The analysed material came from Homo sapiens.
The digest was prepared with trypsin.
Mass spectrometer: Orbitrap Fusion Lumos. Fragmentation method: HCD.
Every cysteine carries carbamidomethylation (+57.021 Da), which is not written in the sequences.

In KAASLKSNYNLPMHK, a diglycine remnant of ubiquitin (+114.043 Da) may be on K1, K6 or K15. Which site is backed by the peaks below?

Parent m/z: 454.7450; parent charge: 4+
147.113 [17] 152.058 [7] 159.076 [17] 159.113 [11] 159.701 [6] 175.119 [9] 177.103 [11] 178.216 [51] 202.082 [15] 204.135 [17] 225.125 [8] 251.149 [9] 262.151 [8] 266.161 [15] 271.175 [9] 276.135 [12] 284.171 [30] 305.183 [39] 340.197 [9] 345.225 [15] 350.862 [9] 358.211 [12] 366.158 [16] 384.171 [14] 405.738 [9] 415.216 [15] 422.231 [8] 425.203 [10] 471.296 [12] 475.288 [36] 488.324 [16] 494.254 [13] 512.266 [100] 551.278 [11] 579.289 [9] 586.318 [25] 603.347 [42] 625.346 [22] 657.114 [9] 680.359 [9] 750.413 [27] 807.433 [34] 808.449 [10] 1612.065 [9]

K6 accounts for b3+ at 271.175, b4+ at 358.211 and b5+ at 471.296, which K1 cannot do. When tested against y2+ at 284.171, y4+ at 512.266 and y5+ at 625.346, the placement at K6 holds and the placement at K15 does not. It is on K6, making the peptide KAASLK[GG]SNYNLPMHK.

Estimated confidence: 99%
Identified fragments: y1+ (147.113); y2-H2O+ (266.161); b3+ (271.175); y2+ (284.171); b4-H2O+ (340.197); b4+ (358.211); internal PMH (366.158); y3+ (415.216); b5+ (471.296); y4-H2O+ (494.254); y4+ (512.266); y5+ (625.346)